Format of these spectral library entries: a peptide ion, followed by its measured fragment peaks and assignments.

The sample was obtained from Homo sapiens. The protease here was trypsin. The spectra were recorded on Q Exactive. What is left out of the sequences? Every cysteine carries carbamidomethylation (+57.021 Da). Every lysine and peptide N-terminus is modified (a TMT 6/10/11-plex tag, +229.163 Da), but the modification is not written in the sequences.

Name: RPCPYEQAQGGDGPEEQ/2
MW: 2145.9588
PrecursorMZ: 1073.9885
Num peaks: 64
115.086 12
147.076 48 y1+
155.081 35
199.107 33
223.071 14
224.102 18
227.102 87
230.077 12 int GGD
230.170 52 tag ion
233.128 14
240.098 15
241.082 54
256.129 12
258.090 16
258.108 67 y2-H2O+
259.093 17 y2-NH3+
270.109 12 int DGP
276.119 18 y2+
284.123 37 int GPE
341.250 15
344.249 100
356.145 37 int PEE
369.245 45
386.271 72 b1+
390.166 15 int PYE
398.130 12
413.167 21 int GPEE
449.178 16
484.205 17 y4-H2O+
502.215 23 y4+
516.761 14
552.346 25
567.294 18
580.789 22
581.291 34
598.335 19
626.327 31 b3-NH3+
647.249 12 int PCPYE
666.841 14
680.837 13
737.361 14 b11++
786.862 14
794.872 14 b12++
795.370 40
823.887 15
875.475 24 a5+
886.444 17 b5-NH3+
903.468 12 b5+
1004.515 28 a6+
1005.519 30 a6+ M+1
1015.485 18 b6-NH3+
1016.492 19 b6-NH3+ M+1
1032.513 33 b6+
1033.518 33 b6+ M+1
1132.578 14 a7+
1133.578 15 a7+ M+1
1160.571 15 b7+
1161.575 17 b7+ M+1
1203.614 40 a8+
1231.609 17 b8+
1249.644 13
1331.667 14
1332.674 39
1589.738 29
Estimated probability: 99%

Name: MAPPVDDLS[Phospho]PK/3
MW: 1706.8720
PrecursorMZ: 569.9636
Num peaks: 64
110.071 3
120.080 3
136.075 7
141.102 2 int AP-CO
167.081 6
169.096 2 int AP
169.133 3 int PV-CO
175.155 2
176.159 4
185.055 2
188.159 3
192.101 6
197.127 3 int PV
201.122 3
226.118 2
227.101 2
229.166 2
230.169 39 tag ion
236.159 3
237.167 6 y2++
248.180 26
265.152 8
312.154 3 y3-NH3++
313.242 2
333.215 7 a1+
336.216 2
361.209 21 b1+
376.196 3
376.274 35 y1+
386.259 3
404.252 8 a2+
409.206 5 int PPVD
427.181 3 int PVDD
431.244 4
432.246 100 b2+
433.296 2
441.266 2
472.324 2
473.327 37 y2+
477.322 3
489.359 2
491.280 3
502.317 2
520.788 4
524.234 3 int PPVDD
524.338 2
525.285 2
529.299 9 b3+
542.347 7 y3-H3PO4+
574.373 6
604.362 2
654.326 2
655.432 6 y4-H3PO4+
665.379 3
671.427 2
697.425 3 a5+
718.325 2
725.419 3 b5+
815.371 2
840.447 2 b6+
883.440 2
884.443 3
885.481 3 y6-H3PO4+
955.474 3 b7+
Estimated probability: 99%